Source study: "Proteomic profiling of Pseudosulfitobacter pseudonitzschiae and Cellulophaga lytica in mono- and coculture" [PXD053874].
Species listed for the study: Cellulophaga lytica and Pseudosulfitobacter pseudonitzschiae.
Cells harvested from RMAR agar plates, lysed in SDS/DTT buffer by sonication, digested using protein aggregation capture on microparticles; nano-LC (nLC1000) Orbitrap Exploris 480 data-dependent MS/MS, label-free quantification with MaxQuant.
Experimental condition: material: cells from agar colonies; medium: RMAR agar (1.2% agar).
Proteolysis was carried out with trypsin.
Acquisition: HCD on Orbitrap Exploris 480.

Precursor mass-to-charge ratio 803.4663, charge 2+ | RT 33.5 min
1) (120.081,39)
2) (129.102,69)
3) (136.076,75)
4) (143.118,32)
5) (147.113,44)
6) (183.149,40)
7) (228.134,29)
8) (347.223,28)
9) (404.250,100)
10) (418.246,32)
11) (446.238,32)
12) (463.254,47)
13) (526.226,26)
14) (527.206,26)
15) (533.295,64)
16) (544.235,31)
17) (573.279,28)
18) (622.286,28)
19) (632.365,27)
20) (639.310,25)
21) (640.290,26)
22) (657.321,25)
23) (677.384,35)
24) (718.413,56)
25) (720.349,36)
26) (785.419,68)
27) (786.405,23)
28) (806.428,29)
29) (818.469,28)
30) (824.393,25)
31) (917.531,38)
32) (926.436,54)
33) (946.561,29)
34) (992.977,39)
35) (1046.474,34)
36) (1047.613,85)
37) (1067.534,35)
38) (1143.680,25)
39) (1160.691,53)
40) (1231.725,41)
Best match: GIGFAITKELISTQK (high, 99%)
Modified residues: none
Monoisotopic mass: 1604.9138 Da
Explained intensity: 40%
Organism: Cellulophaga lytica
Fragment matches: 147.113 [y1] | 463.254 [y4] | 818.469 [y7] | 946.561 [y8] | 1047.613 [y9] | 1160.691 [y10] | 1231.725 [y11] | 718.413 [y13^2] | 228.134 [b3] | 446.238 [b5] | 1143.680 [b11] | 129.102 [y1-H2O] | 143.118 [a2] | 418.246 [a5] | 120.081 [imm. F]